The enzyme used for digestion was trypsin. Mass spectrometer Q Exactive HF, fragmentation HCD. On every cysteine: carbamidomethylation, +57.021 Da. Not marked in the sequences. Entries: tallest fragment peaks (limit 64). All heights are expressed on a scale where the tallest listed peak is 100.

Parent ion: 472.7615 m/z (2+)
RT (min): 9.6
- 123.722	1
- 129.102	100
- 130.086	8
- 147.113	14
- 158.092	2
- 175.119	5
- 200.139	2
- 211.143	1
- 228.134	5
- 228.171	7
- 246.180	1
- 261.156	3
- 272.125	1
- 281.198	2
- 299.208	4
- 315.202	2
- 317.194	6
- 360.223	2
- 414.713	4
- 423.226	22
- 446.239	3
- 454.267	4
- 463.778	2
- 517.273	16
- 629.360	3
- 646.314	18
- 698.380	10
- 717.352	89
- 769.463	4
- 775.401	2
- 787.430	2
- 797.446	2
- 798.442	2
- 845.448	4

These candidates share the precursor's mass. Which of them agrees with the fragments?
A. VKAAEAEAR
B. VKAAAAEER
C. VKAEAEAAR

Answer: C, VKAEAEAAR. The number of matched b and y ions is 8 for A, 7 for B and 10 for C.

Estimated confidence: very strong
Ion assignments: 175.119 = y1, 317.194 = y3, 446.239 = y4, 517.273 = y5, 646.314 = y6, 717.352 = y7, 845.448 = y8, 423.226 = y8++, 228.171 = b2, 299.208 = b3, 158.092 = y1-NH3, 414.713 = y8-NH3++, 211.143 = b2-NH3, 281.198 = b3-H2O, 200.139 = internal KA, 272.125 = internal AEA